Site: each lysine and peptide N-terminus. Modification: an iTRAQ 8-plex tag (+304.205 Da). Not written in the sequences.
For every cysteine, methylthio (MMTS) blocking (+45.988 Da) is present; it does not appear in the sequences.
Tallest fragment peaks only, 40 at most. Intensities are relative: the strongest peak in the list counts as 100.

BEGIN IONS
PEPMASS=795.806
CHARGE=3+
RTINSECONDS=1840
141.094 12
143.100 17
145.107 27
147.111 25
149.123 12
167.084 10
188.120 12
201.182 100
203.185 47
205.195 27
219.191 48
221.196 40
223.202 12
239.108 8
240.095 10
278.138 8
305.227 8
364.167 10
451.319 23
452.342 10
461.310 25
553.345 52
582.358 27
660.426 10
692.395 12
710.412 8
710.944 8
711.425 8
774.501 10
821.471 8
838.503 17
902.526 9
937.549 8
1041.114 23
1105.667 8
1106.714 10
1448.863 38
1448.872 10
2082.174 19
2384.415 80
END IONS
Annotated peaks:
y_1 451.319
y_2 582.358
y_3 710.412
y_5 937.549
b_1 461.310
b_4++ 553.345
b_6++ 660.426
b_7 1448.872
b_9++ 838.503
b_10++ 902.526
Putative peptide: RKPDTIEVQQMK
Confidence: very strong
Calculated monoisotopic mass: 2384.3978 Da
Intensity explained: 22%
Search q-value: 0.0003
Observed mass: 2384.396 Da
Order not fixed by the main ion series: K2-D4, T5-I6, V8-Q9

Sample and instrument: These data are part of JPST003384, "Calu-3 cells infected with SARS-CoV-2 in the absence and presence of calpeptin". Taxon: Homo sapiens. Sample conditions: strain: Calu-3; material: cells. The proteins were cleaved with trypsin. For these measurements the instrument was TripleTOF 5600.